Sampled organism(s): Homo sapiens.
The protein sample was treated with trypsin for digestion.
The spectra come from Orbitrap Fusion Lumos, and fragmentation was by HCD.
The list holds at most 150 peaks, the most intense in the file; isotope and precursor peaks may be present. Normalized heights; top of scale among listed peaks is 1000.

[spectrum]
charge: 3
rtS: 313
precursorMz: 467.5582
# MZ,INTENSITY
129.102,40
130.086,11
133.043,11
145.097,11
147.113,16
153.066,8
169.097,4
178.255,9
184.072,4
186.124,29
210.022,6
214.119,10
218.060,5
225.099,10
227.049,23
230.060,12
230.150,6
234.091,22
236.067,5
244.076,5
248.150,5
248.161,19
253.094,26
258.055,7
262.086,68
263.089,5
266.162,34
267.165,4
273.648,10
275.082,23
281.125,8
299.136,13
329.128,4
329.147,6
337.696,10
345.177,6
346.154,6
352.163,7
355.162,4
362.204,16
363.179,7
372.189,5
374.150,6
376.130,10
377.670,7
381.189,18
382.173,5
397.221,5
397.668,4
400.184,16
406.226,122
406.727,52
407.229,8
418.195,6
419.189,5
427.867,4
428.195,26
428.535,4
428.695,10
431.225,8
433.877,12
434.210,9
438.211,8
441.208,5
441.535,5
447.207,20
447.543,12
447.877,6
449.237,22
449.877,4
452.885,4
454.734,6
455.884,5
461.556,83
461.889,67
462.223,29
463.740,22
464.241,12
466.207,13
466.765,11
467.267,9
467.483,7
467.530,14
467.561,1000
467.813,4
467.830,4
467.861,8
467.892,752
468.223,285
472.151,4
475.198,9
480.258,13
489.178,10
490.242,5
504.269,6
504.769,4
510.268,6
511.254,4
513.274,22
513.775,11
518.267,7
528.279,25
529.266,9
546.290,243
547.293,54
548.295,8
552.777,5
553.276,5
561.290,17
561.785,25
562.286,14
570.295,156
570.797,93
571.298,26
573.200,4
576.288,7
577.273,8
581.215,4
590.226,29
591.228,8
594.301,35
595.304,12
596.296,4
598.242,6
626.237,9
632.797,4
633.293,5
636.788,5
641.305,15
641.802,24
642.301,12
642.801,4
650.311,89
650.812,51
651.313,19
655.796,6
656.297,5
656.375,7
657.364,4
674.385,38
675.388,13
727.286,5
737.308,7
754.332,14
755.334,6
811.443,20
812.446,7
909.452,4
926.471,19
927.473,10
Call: TC[+57.0215]NVDHKPSNTK 0.99
PTMs: carbamidomethylation on C2 | Formula: C56H93N19O21S | Matched intensity: 68% | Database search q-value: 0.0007 | Cleavage: one end was not made by the enzyme
Fragment matches: 147.11 is y1 | 248.16 is y2 | 362.20 is y3 | 449.24 is y4 | 546.29 is y5 | 273.65 is y5++ | 674.39 is y6 | 337.70 is y6++ | 811.44 is y7 | 406.23 is y7++ | 926.47 is y8 | 463.74 is y8++ | 513.27 is y9++ | 570.30 is y10++ | 650.31 is y11++ | 433.88 is y11+++ | 262.09 is b2 | 376.13 is b3 | 475.20 is b4 | 590.23 is b5 | 727.29 is b6 | 428.20 is b7++ | 129.10 is y1-H2O | 130.09 is y1-NH3 | 230.15 is y2-H2O | 345.18 is y3-NH3 | 431.23 is y4-H2O | 528.28 is y5-H2O | 529.27 is y5-NH3 | 656.38 is y6-H2O | 657.36 is y6-NH3 | 397.22 is y7-H2O++ | 909.45 is y8-NH3 | 454.73 is y8-H2O++ | 504.27 is y9-H2O++ | 561.29 is y10-H2O++ | 561.79 is y10-NH3++ | 641.31 is y11-H2O++ | 641.80 is y11-NH3++ | 244.08 is b2-H2O | 573.20 is b5-NH3 | 419.19 is b7-H2O++ | 234.09 is a2 | 461.56 is prec-H2O+++ | 467.56 is prec+++ | 186.12 is int. NV-CO | 214.12 is int. NV | 225.10 is int. DH-CO | 253.09 is int. DH | 266.16 is int. HK | 275.08 is int. C[+57.0215]N | 281.13 is int. PSN-H2O | 299.14 is int. PSN | 329.15 is int. NVD | 352.16 is int. VDH | 374.15 is int. C[+57.0215]NV | 381.19 is int. DHK | 400.18 is int. PSNT | 466.21 is int. NVDH | 480.26 is int. VDHK | 489.18 is int. C[+57.0215]NVD | 133.04 is imm(C(cam)) | 263.09 is b2 13C | 267.17 is int. HK 13C | 406.73 is y7++ 13C | 407.23 is y7++ 13C2 | 428.70 is b7++ 13C | 434.21 is y11+++ 13C | 461.89 is prec-H2O+++ 13C | 462.22 is prec-H2O+++ 13C2 | 464.24 is y8++ 13C | 504.77 is y9-H2O++ 13C | 513.78 is y9++ 13C | 547.29 is y5 13C | 548.30 is y5 13C2 | 562.29 is y10-NH3++ 13C | 570.80 is y10++ 13C | 571.30 is y10++ 13C2 | 591.23 is b5 13C | 642.30 is y11-NH3++ 13C | 642.80 is y11-NH3++ 13C2 | 650.81 is y11++ 13C | 651.31 is y11++ 13C2 | 675.39 is y6 13C | 812.45 is y7 13C | 927.47 is y8 13C